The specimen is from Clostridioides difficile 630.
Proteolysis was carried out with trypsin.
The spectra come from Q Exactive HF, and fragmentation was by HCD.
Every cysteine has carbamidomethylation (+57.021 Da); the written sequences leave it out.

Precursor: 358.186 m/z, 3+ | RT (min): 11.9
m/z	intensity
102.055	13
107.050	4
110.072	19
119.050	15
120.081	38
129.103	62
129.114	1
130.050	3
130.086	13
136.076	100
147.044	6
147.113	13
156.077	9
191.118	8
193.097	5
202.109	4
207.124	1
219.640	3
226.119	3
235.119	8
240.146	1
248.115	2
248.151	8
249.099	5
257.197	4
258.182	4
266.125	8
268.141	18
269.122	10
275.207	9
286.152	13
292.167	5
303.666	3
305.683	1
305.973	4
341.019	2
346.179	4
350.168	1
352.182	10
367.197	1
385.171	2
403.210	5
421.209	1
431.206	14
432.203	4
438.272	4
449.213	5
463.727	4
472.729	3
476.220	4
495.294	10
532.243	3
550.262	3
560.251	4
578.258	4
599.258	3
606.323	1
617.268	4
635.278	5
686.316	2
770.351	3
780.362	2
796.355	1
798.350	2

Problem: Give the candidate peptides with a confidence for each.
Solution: ERYEGYKK (99%)

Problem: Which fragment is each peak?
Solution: 147.113 y1, 275.207 y2, 438.272 y3, 219.640 y3^2, 495.294 y4, 248.151 y4^2, 286.152 b2, 449.213 b3, 578.258 b4, 635.278 b5, 798.350 b6, 463.727 b7^2, 129.103 y1-H2O, 130.086 y1-NH3, 257.197 y2-H2O, 258.182 y2-NH3, 606.323 y5-H2O, 303.666 y5-H2O^2, 268.141 b2-H2O, 269.122 b2-NH3, 431.206 b3-H2O, 560.251 b4-H2O, 617.268 b5-H2O, 102.055 a1, 550.262 a4, 770.351 a6, 352.182 parent-H2O^3, 292.167 internal YK, 129.114 immonium R, 136.076 immonium Y